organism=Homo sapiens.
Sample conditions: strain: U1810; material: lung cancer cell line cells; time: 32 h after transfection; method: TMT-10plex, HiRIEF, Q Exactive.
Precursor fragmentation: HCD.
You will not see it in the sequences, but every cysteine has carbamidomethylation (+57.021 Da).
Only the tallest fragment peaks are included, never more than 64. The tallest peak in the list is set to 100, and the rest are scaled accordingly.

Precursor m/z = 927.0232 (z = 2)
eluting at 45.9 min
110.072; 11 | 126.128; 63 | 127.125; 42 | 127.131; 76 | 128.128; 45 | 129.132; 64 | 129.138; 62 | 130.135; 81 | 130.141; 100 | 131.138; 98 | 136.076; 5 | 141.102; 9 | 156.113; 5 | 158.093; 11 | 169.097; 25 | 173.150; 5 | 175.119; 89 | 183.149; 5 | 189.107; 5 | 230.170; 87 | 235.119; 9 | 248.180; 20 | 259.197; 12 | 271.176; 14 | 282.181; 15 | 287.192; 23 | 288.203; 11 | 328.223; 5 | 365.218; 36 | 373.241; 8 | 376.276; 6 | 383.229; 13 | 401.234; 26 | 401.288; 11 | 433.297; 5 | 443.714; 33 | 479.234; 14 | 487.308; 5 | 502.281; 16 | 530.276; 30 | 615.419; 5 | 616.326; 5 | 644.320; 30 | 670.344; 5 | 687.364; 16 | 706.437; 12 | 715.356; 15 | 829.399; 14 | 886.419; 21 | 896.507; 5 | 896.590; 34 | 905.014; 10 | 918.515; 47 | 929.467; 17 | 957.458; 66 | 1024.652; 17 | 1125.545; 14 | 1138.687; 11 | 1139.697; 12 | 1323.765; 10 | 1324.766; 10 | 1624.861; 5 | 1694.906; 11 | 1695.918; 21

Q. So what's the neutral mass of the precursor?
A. Multiplying (m/z − 1.00728) by 2 gives a neutral mass of 1852.032 Da.

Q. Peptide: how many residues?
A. 18 residues.

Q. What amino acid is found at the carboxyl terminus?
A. The residue is arginine (R).

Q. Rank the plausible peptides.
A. TKGNENANGAPAITLLIR (very high, 99%)

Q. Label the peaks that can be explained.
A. 175.119 -> y(1); 288.203 -> y(2); 401.288 -> y(3); 615.419 -> y(5); 896.590 -> y(8); 1024.652 -> y(10); 1138.687 -> y(11); 1323.765 -> y(13); 1125.545 -> b(12); 670.344 -> b(14)^2; 158.093 -> y(1)-17; 271.176 -> y(2)-17; 918.515 -> parent-17^2; 1139.697 -> y(11) M+1; 1324.766 -> y(13) M+1

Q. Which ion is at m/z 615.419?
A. m/z 615.419, ion y(5), the last 5 residues (TLLIR), charge 1+.

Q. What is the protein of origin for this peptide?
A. FACT complex subunit SPT16 (SUPT16H, Q9Y5B9), residues 91 to 108.